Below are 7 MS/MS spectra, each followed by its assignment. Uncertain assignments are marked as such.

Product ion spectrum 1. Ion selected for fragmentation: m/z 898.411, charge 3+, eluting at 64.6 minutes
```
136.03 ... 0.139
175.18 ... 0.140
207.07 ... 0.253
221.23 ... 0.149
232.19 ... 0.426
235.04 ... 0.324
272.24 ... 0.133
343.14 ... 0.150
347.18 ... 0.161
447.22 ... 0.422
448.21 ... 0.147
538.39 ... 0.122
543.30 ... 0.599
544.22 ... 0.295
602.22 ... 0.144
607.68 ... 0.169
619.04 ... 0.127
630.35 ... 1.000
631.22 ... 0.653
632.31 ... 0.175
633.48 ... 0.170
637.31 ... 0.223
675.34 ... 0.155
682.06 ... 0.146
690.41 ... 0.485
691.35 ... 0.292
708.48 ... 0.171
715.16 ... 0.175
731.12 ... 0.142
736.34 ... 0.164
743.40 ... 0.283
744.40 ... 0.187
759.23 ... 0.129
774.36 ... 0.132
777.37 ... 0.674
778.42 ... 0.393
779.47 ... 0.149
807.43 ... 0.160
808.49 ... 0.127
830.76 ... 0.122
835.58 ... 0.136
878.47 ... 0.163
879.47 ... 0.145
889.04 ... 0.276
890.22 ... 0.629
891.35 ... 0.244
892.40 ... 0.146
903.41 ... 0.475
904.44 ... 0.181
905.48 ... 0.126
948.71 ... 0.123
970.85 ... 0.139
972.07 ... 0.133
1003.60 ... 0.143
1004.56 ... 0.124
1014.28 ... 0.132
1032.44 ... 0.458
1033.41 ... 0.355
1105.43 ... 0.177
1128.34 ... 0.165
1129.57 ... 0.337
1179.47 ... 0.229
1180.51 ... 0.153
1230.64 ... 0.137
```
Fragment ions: 175.18 -> y1, 232.19 -> y2, 347.18 -> y3, 543.30 -> y5, 272.24 -> y5^2+, 630.35 -> y6, 743.40 -> y7, 903.41 -> y8, 1032.44 -> y9, 1179.47 -> y10, 235.04 -> b2, 830.76 -> b16^2+, 207.07 -> a2, 136.03 -> imm Y, 904.44 -> y8 13C, 1033.41 -> y9 13C, 1180.51 -> y10 13C
Rank 1: AYINGEYTAAVSGDTFEC[+57.0215]ISPVDGR isolated at M+1
Conf.: likely
Lower-ranked matches: AYIN[+0.9840]GEYTAAVSGDTFEC[+57.0215]ISPVDGR (unlikely)
Either deamidation, or the instrument picked a heavier isotope.
Observed mass: 2692.211 Da (M+1 peak)

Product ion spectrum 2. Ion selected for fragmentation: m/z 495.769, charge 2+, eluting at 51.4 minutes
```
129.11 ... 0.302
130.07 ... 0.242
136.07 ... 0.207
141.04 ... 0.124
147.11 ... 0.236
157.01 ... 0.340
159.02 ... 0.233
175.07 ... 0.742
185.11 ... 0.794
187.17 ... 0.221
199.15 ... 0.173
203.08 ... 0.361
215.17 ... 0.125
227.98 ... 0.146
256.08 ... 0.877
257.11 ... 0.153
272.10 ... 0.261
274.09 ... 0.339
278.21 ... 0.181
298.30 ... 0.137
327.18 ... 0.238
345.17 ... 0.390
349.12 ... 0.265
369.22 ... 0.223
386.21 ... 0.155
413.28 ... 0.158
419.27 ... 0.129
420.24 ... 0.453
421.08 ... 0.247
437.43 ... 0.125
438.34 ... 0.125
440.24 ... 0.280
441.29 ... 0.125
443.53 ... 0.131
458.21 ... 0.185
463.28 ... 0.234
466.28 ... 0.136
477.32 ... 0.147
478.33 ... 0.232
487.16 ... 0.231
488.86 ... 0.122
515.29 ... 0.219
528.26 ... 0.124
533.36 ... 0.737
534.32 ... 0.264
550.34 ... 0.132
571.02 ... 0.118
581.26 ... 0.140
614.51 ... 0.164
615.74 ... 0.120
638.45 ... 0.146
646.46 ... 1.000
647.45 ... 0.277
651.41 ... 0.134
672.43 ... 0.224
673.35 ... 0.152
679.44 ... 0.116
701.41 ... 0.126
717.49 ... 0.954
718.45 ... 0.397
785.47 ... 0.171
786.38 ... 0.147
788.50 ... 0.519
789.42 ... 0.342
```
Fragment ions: 147.11 -> y1, 278.21 -> y2, 349.12 -> y3, 420.24 -> y4, 533.36 -> y5, 646.46 -> y6, 717.49 -> y7, 788.50 -> y8, 438.34 -> y9^2+, 203.08 -> b2, 274.09 -> b3, 345.17 -> b4, 458.21 -> b5, 129.11 -> y1-18, 185.11 -> b2-18, 256.08 -> b3-18, 327.18 -> b4-18, 440.24 -> b5-18, 175.07 -> a2, 534.32 -> y5 13C, 647.45 -> y6 13C, 718.45 -> y7 13C, 789.42 -> y8 13C
Rank 1: N[+0.9840]SAALIAAMK
Conf.: confident
Lower-ranked matches: none
Explained intensity: 59%; Observed mass: 989.523 Da; Stretches of unproven order: none

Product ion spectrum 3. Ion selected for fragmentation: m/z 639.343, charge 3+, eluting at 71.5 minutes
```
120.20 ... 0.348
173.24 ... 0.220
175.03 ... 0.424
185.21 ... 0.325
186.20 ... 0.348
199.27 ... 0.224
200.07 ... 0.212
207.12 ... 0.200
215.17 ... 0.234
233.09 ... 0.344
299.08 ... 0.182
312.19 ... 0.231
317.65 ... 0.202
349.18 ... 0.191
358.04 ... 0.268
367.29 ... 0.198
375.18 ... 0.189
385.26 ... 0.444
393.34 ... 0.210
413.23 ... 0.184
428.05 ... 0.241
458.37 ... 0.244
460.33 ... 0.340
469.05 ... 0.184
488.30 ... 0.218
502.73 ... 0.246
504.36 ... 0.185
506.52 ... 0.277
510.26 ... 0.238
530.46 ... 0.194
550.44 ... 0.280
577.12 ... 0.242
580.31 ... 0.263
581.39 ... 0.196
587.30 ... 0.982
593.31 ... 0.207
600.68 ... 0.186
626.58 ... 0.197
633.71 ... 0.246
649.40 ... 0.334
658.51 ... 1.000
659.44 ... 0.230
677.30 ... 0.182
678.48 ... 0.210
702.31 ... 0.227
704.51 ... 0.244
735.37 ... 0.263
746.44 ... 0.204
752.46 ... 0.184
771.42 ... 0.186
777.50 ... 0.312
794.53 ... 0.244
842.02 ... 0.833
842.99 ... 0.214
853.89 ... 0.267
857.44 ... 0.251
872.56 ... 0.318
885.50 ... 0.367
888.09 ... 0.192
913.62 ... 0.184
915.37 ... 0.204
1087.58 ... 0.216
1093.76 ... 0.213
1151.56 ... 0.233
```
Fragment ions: 175.03 -> y1, 385.26 -> y3, 872.56 -> y8, 215.17 -> b2, 771.42 -> b8, 580.31 -> b12^2+, 367.29 -> y3-18, 488.30 -> a5, 587.30 -> y5 or b6, 658.51 -> y6 or b7, 633.71 -> precursor-18^3+
Rank 1: LTTLSAALASN[+0.9840]DVAAMPIR
Conf.: possible
Lower-ranked matches: none
Observed mass: 1915.007 Da

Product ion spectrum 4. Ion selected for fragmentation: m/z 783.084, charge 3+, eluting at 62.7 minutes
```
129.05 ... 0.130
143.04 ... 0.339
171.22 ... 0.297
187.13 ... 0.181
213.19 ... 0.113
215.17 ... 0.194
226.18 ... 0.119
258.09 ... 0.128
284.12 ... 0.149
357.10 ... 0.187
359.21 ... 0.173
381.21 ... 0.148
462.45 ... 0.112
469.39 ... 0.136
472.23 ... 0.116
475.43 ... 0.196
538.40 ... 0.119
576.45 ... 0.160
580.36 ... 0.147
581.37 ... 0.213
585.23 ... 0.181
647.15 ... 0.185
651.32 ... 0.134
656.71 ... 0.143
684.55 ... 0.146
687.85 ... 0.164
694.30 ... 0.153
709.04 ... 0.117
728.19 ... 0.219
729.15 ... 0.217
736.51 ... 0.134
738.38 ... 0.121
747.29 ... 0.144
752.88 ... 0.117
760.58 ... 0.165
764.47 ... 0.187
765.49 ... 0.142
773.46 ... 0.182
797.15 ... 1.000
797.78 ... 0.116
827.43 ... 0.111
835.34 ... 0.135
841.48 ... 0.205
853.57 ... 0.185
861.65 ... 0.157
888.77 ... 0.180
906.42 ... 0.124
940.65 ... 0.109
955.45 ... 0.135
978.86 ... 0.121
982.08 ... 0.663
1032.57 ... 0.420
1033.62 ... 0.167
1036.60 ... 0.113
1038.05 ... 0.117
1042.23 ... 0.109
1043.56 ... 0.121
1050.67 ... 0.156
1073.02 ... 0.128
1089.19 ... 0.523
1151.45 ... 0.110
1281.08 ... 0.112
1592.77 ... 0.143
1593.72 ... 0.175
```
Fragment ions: 475.43 -> y4, 760.58 -> y7, 861.65 -> y8, 1592.77 -> y14, 797.15 -> y14^2+, 853.57 -> y15^2+, 982.08 -> y18^2+, 1032.57 -> y19^2+, 1089.19 -> y20^2+, 171.22 -> b2, 284.12 -> b3, 359.21 -> y3-17, 143.04 -> a2 or b3^2+, 1593.72 -> y14 13C
Rank 1: AVLTGEALPVEKYDTLGDVTQK
Conf.: confident
Lower-ranked matches: none
Explained intensity: 39%; Observed mass: 2346.230 Da; Stretches of unproven order: A1-V2, G5-A7, P9-D14, L16-D18, V19-K22

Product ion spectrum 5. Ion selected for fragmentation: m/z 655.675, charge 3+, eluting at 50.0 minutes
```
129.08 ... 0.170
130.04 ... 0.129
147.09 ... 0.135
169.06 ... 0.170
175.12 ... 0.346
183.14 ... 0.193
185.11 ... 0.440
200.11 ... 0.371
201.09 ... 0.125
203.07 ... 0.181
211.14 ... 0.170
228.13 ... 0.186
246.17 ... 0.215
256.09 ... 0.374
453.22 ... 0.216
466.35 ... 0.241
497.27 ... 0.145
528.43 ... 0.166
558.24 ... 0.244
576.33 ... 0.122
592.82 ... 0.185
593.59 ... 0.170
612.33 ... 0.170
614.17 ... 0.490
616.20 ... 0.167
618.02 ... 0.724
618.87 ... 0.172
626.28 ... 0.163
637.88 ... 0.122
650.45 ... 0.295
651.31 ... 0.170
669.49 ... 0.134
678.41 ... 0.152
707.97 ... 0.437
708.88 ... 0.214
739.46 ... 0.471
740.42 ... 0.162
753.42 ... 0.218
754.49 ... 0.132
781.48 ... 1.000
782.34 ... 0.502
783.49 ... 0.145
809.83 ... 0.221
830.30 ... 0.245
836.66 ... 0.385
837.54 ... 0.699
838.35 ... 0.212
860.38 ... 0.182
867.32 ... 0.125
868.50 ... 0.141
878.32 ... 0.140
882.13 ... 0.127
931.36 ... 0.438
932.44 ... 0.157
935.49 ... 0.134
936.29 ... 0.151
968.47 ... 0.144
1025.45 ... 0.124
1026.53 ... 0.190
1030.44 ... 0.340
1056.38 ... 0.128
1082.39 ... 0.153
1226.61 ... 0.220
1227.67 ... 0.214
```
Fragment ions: 147.09 -> y1, 246.17 -> y2, 830.30 -> y7, 931.36 -> y8, 466.35 -> y8^2+, 1030.44 -> y9, 1226.61 -> y11, 614.17 -> y11^2+, 678.41 -> y12^2+, 878.32 -> y17^2+, 618.02 -> y18^3+, 211.14 -> b2, 497.27 -> b6, 739.46 -> b8, 836.66 -> b9, 935.49 -> b10, 860.38 -> b17^2+, 129.08 -> y1-18, 228.13 -> y2-18, 669.49 -> y12-18^2+, 183.14 -> a2, 740.42 -> b8 13C, 932.44 -> y8 13C, 1227.67 -> y11 13C
Rank 1: LPAGTGIEPVVTC[+71.0371]SHGEVK
Conf.: likely
Lower-ranked matches: none
Observed mass: 1964.003 Da

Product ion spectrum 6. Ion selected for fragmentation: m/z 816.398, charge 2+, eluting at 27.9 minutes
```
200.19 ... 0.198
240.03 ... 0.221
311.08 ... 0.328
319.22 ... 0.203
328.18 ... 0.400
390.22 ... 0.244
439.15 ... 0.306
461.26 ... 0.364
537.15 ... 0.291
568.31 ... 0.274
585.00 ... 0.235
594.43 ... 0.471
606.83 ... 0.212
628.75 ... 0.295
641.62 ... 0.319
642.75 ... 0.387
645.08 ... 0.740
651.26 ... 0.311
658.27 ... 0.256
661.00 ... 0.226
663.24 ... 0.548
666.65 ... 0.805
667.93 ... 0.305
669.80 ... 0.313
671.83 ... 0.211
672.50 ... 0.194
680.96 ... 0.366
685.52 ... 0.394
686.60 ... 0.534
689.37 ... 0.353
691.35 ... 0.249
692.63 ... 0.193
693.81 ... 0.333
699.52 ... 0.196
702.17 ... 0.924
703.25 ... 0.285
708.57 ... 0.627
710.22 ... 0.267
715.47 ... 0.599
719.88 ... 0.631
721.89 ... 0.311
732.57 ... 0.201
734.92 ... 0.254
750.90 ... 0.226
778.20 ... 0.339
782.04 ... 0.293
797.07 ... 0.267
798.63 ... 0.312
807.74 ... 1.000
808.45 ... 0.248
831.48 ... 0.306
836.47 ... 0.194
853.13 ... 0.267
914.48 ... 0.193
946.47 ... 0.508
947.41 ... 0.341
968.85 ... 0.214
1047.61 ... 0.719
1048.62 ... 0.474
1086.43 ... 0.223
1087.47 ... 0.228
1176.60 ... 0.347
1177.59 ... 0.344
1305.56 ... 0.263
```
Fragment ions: 319.22 -> y3, 390.22 -> y4, 461.26 -> y5, 831.48 -> y8, 946.47 -> y9, 1047.61 -> y10, 1176.60 -> y11, 328.18 -> b3, 568.31 -> b5-17, 658.27 -> a6, 200.19 -> b2 or y2-18, 807.74 -> precursor-18^2+, 947.41 -> y9 13C, 1048.62 -> y10 13C
Rank 1: QAQQETN[+0.9840]EQIAATAK
Conf.: probable
Lower-ranked matches: none
Explained intensity: 25%; Observed mass: 1630.781 Da; Stretches of unproven order: Q1-Q3, E8-I10, T13-K15

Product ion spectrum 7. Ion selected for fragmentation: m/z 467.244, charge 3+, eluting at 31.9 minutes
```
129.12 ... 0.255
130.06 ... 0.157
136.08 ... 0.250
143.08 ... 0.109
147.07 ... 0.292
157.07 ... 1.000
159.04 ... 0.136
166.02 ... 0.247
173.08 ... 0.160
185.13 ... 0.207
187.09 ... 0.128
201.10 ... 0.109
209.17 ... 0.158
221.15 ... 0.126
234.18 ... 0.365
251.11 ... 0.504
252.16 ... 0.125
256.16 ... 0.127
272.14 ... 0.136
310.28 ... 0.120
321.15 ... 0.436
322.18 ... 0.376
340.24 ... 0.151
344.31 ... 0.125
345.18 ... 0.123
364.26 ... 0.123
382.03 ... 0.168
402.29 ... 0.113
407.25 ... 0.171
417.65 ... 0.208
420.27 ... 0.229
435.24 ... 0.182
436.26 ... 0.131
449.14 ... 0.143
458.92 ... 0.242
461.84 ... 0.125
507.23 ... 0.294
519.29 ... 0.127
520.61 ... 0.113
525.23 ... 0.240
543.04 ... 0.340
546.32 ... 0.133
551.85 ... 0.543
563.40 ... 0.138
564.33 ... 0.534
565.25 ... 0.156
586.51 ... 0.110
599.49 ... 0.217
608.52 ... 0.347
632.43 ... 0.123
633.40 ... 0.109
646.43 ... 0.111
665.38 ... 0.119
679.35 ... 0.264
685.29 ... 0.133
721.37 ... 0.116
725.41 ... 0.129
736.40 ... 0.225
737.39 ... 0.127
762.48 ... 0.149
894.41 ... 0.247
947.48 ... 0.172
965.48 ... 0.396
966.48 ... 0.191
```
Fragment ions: 147.07 -> y1, 234.18 -> y2, 321.15 -> y3, 420.27 -> y4, 507.23 -> y5, 564.33 -> y6, 679.35 -> y7, 340.24 -> y7^2+, 736.40 -> y8, 894.41 -> y10, 965.48 -> y11, 551.85 -> y12^2+, 608.52 -> y13^2+, 185.13 -> b2, 435.24 -> b4, 563.40 -> b6, 721.37 -> b8, 129.12 -> y1-18, 402.29 -> y4-18, 646.43 -> b7-18, 157.07 -> a2, 565.25 -> y6 13C, 737.39 -> y8 13C, 966.48 -> y11 13C
Rank 1: AIIHAGTGN[+0.9840]GSVSSK
Conf.: confident
Lower-ranked matches: none
Explained intensity: 51%; Observed mass: 1398.710 Da; Stretches of unproven order: A1-I2

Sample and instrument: The sample was digested using trypsin. Peptides were fragmented with HCD and the spectra were recorded on Orbitrap Fusion. Low-resolution MS/MS; allow 0.5 m/z on fragment masses.